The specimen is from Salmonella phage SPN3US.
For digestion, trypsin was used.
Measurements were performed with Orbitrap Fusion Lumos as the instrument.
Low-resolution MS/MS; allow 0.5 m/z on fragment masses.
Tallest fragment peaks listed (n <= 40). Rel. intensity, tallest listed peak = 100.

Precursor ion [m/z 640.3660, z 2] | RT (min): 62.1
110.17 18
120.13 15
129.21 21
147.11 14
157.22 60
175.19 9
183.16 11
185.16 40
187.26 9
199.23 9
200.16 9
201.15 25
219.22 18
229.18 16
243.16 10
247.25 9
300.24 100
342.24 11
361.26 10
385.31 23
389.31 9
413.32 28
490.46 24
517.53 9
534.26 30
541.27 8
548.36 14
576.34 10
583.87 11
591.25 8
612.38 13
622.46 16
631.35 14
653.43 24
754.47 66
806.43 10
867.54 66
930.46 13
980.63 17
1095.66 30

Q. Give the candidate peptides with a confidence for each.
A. {"ALDILTYTNKK": "99%"}

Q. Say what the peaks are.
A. 129.21 -> y1-H2O | 147.11 -> y1 | 157.22 -> a2 | 185.16 -> b2 | 300.24 -> b3 | 385.31 -> a4 | 389.31 -> y3 | 413.32 -> b4 | 490.46 -> y4 | 548.36 -> y9++ | 631.35 -> precursor-H2O++ | 653.43 -> y5 | 754.47 -> y6 | 867.54 -> y7 | 980.63 -> y8 | 1095.66 -> y9

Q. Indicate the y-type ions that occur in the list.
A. y1, y3, y4, y5, y6, y7, y8 and y9.

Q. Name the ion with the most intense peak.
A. For m/z 300.24, the assignment is b3: the first 3 residues (ALD), charge 1+.

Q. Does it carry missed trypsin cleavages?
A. 1 left uncut: after K10.

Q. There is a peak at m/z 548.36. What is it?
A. The ion y9++ accounts for m/z 548.36: the last 9 residues (DILTYTNKK), charge 2+.